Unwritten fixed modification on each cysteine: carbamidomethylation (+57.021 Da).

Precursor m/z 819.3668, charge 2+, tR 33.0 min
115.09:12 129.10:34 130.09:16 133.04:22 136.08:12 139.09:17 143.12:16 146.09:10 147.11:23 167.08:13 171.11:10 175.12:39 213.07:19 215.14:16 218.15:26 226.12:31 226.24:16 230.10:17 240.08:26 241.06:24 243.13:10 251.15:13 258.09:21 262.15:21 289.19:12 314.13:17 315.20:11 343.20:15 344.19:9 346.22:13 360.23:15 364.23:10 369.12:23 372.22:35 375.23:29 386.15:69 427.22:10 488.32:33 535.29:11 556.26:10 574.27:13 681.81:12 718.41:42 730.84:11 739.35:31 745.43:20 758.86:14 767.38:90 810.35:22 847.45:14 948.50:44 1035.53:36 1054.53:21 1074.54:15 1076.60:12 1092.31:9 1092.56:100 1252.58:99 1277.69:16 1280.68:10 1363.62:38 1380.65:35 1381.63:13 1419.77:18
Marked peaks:
* 175.12 = y(1)
* 262.15 = y(2)
* 375.23 = y(3)
* 488.32 = y(4)
* 718.41 = y(6)
* 847.45 = y(7)
* 948.50 = y(8)
* 1035.53 = y(9)
* 1092.56 = y(10)
* 1252.58 = y(11)
* 1380.65 = y(12)
* 739.35 = y(13)++
* 258.09 = b(2)
* 386.15 = b(3)
* 1074.54 = y(10)-H2O
* 1363.62 = y(12)-NH3
* 730.84 = y(13)-NH3++
* 240.08 = b(2)-H2O
* 369.12 = b(3)-NH3
* 133.04 = a(1)
* 230.10 = a(2)
* 810.35 = p-H2O++
* 215.14 = EL-CO internal
* 226.12 = PQ internal
* 243.13 = EL internal
Candidates, best first: {"CPQCGSTETELLSR": "near certain"}
Modified residues: only the fixed ones
Precursor error: +0.3 ppm
Share of listed intensity explained: 56%
Bonds covered: 12 of 13
Observed mass: 1636.719 Da
Order not fixed by the main ion series: T9-E10

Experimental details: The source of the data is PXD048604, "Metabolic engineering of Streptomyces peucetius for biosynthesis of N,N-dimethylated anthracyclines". Taxon: Streptomyces peucetius subsp. caesius. Proteolysis was carried out with trypsin. How were the spectra acquired? On Q Exactive HF, using HCD.